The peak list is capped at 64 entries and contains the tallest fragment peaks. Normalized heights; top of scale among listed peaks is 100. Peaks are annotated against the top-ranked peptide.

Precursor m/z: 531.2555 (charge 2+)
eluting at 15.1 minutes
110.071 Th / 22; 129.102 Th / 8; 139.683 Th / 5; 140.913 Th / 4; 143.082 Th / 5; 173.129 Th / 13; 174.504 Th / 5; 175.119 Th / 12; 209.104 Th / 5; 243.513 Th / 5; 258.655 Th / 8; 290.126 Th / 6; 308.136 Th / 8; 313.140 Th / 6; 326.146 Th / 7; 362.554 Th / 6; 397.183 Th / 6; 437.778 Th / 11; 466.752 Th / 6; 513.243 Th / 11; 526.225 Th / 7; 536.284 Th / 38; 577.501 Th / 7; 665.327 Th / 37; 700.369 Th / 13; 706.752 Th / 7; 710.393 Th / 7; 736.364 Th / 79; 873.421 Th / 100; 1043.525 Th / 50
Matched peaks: 110.071: Imm-H, 175.119: y1, 209.104: internal HA, 308.136: b3-H2O, 326.146: b3, 397.183: b4, 526.225: b5, 536.284: y4, 665.327: y5, 736.364: y6, 873.421: y7
Possible peptides:
* STHAEPYTR: 0.99
Modified residues: none
Chemical formula: C45H68N14O16
Precursor error: +2.5 ppm
Intensity explained: 64%
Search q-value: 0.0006
Source protein: Wolframin (WFS1, O76024)
Species: Homo sapiens
Observed mass: 1060.496 Da
Residues the ladder does not order: S1-T2, P6-T8

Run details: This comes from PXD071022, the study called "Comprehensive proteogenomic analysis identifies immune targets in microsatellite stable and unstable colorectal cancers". The origin of the sample is Homo sapiens. Recorded for this sample: material: primary tumor tissue (colon); clinical group: colorectal adenocarcinoma; extract: HLA class I peptides (W6/32 immunoprecipitation). Take into account that no protease digestion was applied to these peptides. Instrument for these spectra: Orbitrap Ascend.